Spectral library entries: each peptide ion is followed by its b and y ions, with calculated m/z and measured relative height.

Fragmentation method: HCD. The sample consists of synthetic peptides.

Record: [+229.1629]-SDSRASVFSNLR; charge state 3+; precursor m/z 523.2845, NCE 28
175.1190,180[y1] 288.2030,30[y2]
317.2022,20[b1] 338.1848,90[b4++]
373.7034,10[b5++] 417.2194,30[b6++]
432.2292,730[b2] 466.7536,50[b7++]
489.2780,90[y4] 519.2612,30[b3]
525.2961,10[y9++] 540.2878,60[b8++]
568.8122,1000[y10++] 583.8038,60[b9++]
626.3256,20[y11++] 636.3464,190[y5]
640.8253,210[b10++] 697.3673,80[b11++]
735.4148,80[y6] 822.4468,90[y7]
893.4839,110[y8] 1280.6432,10[b10]

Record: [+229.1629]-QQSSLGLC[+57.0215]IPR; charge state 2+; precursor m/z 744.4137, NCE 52
175.1190,910[y1] 272.1717,720[y2]
358.2288,1000[b1] 385.2558,70[y3]
486.2874,480[b2] 573.3194,500[b3]
660.3514,670[b4] 715.3920,50[y6]
773.4355,200[b5] 830.4570,470[b6]

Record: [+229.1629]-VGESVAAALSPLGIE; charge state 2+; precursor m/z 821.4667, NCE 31
148.0604,130[y1] 261.1445,90[y2]
318.1660,50[y3] 329.2386,40[b1]
431.2500,40[y4] 515.3027,40[b3]
528.3028,840[y5] 602.3347,60[b4]
615.3348,230[y6] 701.4031,140[b5]
772.4402,260[b6] 799.4560,20[y8]
843.4774,390[b7] 914.5145,660[b8]
1027.5985,650[b9] 1114.6306,1000[b10]
1324.7673,40[b12] 1381.7888,50[b13]

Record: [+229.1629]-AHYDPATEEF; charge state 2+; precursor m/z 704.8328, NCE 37
166.0863,110[y1] 295.1288,10[y2]
301.2073,80[b1] 407.2083,160[b5++]
438.2662,230[b2] 442.7268,110[b6++]
493.2507,20[b7++] 557.7720,10[b8++]
601.3296,120[b3] 693.3090,10[y6]
716.3565,1000[b4] 813.4092,30[b5]
884.4464,90[b6] 985.4941,20[b7]
1114.5366,20[b8]

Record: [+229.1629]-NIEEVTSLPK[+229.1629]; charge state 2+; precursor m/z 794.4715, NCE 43
344.2131,730[b1] 376.2757,180[y1]
457.2972,240[b2] 473.3285,1000[y2]
586.3398,290[b3] 673.4446,50[y4]
715.3824,410[b4] 774.4922,60[y5]
814.4508,160[b5] 873.5607,20[y6]
915.4985,90[b6] 1002.5305,70[b7]
1115.6146,10[b8]

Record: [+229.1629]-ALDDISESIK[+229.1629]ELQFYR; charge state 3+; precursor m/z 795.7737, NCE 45
175.1190,440[y1] 243.1290,20[y3++]
301.2073,500[b1] 338.1823,90[y2]
414.2914,170[b2] 485.2507,90[y3]
529.3184,420[b3] 606.8505,20[y7++]
613.3093,70[y4] 644.3453,1000[b4]
706.9086,20[y9++] 726.3933,190[y5]
757.4293,170[b5] 765.9426,60[b10++]
771.4299,10[y10++] 814.9459,10[y11++]
830.4639,80[b11++] 844.4614,100[b6]
855.4359,70[y6] 871.4879,30[y12++]
887.0059,10[b12++] 973.5040,90[b7]
1060.5360,100[b8] 1173.6200,30[b9]
1212.6938,30[y7] 1412.8099,20[y9]
1628.8845,20[y11]

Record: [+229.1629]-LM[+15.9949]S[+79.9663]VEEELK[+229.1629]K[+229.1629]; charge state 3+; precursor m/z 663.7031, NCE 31
343.2543,930[b1] 367.2704,260[y2++]
376.2757,800[y1] 423.8125,790[y3++]
488.3338,730[y4++] 490.2897,150[b2]
552.8551,670[y5++] 617.3764,510[y6++]
666.9106,1000[y7++] 733.5336,100[y2]
750.4098,80[y8++] 807.4167,50[b9++]

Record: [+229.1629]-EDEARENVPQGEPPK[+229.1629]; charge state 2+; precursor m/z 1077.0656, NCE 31
359.2128,20[b1] 376.2757,190[y1]
473.3285,100[y2] 474.2397,80[b2]
570.3813,1000[y3] 603.2823,30[b3]
674.3195,20[b4] 699.4238,20[y4]
727.8573,20[b11++] 740.4095,10[y11++]
756.4453,70[y5] 775.9280,100[y12++]
792.3786,90[b12++] 830.4205,40[b5]
840.4493,220[y13++] 897.9628,70[y14++]
959.4631,40[b6] 981.5566,290[y7]
1073.5061,50[b7] 1172.5745,210[b8]
1194.6680,30[y9] 1323.7106,20[y10]
1397.6858,40[b10] 1454.7073,30[b11]
1550.8489,20[y12] 1583.7499,380[b12]
1679.8914,20[y13]

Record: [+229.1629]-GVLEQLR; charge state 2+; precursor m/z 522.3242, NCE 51
175.1190,700[y1] 287.1917,480[b1]
288.2030,100[y2] 386.2601,1000[b2]
416.2616,130[y3] 499.3441,630[b3]
545.3042,40[y4] 628.3867,370[b4]
658.3882,40[y5] 756.4453,30[b5]
757.4567,30[y6]